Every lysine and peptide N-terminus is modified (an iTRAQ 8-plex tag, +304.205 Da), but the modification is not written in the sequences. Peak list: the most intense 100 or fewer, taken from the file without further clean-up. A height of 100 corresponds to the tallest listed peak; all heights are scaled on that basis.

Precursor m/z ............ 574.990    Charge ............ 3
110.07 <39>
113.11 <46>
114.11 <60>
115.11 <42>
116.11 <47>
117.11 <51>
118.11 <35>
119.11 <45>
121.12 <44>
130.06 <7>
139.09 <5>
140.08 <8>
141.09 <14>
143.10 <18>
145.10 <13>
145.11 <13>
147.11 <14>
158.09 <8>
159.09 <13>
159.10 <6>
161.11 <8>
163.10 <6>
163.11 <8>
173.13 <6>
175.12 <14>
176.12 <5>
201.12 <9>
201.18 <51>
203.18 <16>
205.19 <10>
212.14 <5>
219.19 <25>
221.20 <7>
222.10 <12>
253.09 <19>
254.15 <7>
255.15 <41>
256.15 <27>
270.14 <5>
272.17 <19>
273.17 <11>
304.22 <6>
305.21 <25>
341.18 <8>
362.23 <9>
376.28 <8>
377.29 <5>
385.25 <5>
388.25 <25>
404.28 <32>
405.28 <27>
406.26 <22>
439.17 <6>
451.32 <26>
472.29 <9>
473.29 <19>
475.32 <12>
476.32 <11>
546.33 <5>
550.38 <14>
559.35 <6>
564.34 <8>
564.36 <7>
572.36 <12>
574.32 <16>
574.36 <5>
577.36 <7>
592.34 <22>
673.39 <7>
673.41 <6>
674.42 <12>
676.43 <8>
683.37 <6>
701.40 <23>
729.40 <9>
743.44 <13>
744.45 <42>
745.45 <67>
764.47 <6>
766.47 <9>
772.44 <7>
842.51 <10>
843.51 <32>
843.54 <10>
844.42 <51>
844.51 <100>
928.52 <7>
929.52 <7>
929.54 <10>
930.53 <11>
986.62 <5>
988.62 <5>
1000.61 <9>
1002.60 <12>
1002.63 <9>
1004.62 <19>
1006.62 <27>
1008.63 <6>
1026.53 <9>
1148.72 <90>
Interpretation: TWHDLSEVK
Match confidence: 99%
Elemental formula: C64[13C]14H123N19[15N]2O22 | Monoisotopic mass: 1721.9562 Da | Bond coverage: 7 of 8 | Species: Thermococcus eurythermalis | Order not shown by the fragments: S6-E7
Peak identities:
| m/z | ion |
|---|---|
| 451.32 | y1 |
| 550.38 | y2 |
| 766.47 | y4 |
| 406.26 | b1 |
| 592.34 | b2 |
| 729.40 | b3 |
| 844.42 | b4 |
| 1026.53 | b6-H2O |
| 564.34 | a2 |
| 701.40 | a3 |
| 110.07 | immonium H |
| 159.09 | immonium W |
| 305.21 | whole tag |
| 113.11 | tag reporter |
| 114.11 | tag reporter |
| 115.11 | tag reporter |
| 116.11 | tag reporter |
| 117.11 | tag reporter |
| 118.11 | tag reporter |
| 119.11 | tag reporter |
| 121.12 | tag reporter |

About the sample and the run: Sampled organism(s): Thermococcus eurythermalis. Sample conditions: strain: A501; material: cells; medium: Thermococcales rich medium; genome: CP008887-CP008888. The peptides come from proteins digested with trypsin. The experiment used TripleTOF 5600 as its mass spectrometer.